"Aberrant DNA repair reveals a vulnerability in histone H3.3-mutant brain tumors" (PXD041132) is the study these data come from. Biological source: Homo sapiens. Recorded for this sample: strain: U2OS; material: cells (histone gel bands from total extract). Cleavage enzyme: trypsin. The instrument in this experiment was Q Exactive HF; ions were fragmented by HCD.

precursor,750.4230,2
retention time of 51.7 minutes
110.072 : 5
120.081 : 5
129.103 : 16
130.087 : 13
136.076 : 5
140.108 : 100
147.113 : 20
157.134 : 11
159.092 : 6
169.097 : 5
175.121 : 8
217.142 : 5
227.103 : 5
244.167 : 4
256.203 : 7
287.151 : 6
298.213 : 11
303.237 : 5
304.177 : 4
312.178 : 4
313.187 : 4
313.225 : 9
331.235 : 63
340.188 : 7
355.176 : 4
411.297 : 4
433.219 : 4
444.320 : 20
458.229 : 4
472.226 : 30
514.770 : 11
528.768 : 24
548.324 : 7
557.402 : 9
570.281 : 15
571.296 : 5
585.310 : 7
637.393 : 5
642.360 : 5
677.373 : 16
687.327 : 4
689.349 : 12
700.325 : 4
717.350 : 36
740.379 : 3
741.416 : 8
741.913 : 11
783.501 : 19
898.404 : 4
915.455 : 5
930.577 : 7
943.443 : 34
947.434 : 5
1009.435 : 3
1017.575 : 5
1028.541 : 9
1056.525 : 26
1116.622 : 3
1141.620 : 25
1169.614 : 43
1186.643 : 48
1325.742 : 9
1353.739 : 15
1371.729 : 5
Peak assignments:
y1	147.113
y2	331.235
y3	444.320
y4	557.402
y6	783.501
y7	930.577
b2	304.177
b3	433.219
b4	570.281
b5	717.350
b7	943.443
b7++	472.226
b8	1056.525
b8++	528.768
b9	1169.614
b9++	585.310
b10	1353.739
b10++	677.373
y1-H2O	129.103
y1-NH3	130.087
y2-H2O	313.225
b2-NH3	287.151
b5-NH3	700.325
a5	689.349
a7	915.455
a8	1028.541
a9	1141.620
a10	1325.742
prec-H2O++	741.416
prec-NH3++	741.913
PE internal	227.103
LK[Propionyl] internal	298.213
PEI internal	340.188
ILK[Propionyl] internal	411.297
PEILK[Propionyl] internal	637.393
immonium H	110.072
immonium F	120.081
Rank 1: FREHFPEILK[Propionyl]K
P(correct): 90%
Molecular formula: C72H110N18O17 | Calculated mass: 1498.8296 Da | Explained intensity: 67% | Observed mass: 1498.831 Da